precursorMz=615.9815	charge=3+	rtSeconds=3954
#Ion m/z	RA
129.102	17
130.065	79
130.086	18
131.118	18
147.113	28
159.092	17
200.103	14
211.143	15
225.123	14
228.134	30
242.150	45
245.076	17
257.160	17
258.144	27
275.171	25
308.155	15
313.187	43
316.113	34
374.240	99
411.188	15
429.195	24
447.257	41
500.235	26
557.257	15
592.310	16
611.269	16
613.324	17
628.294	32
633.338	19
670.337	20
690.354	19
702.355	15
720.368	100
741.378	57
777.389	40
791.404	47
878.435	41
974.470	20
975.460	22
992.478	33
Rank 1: IQALDEALNSAGAW[Dioxidation]VQK (strong, 90%)
PTMs: dioxidation on W14; Chemical formula: C80H128N22O28; Mass error: -2.3 ppm; Matched intensity: 68%; Cleavages seen: 12 of 16; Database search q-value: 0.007; From protein: Putative lipoprotein (PBR_0668, D8DZR1); Position in protein: 414-430; Species: Segatella baroniae; Stretches of unproven order: I1-Q2, L4-E6, G12-A13
Interpreted peaks: 720.37 = y6 | 374.24 = y3 | 741.38 = b7 | 791.40 = y7 | 242.15 = b2 | 313.19 = b3 | 878.44 = y8 | 316.11 = int DEA | 992.48 = y9 | 228.13 = int LN | 147.11 = y1 | 258.14 = y2-17 | 275.17 = y2 | 429.20 = int ALDE | 975.46 = y9-17 | 670.34 = b6 | 974.47 = y9-18 | 130.09 = y1-17 | 159.09 = immonium W | 129.10 = y1-18 | 245.08 = int DE | 257.16 = y2-18 | 592.31 = y4 | 225.12 = b2-17 | 200.10 = int QA

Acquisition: The sample was taken from Segatella baroniae B14. The sample: strain: B14; material: cells; medium: M2-B. Proteolysis was carried out with trypsin. MS2 spectra: HCD, acquired on Q Exactive HF.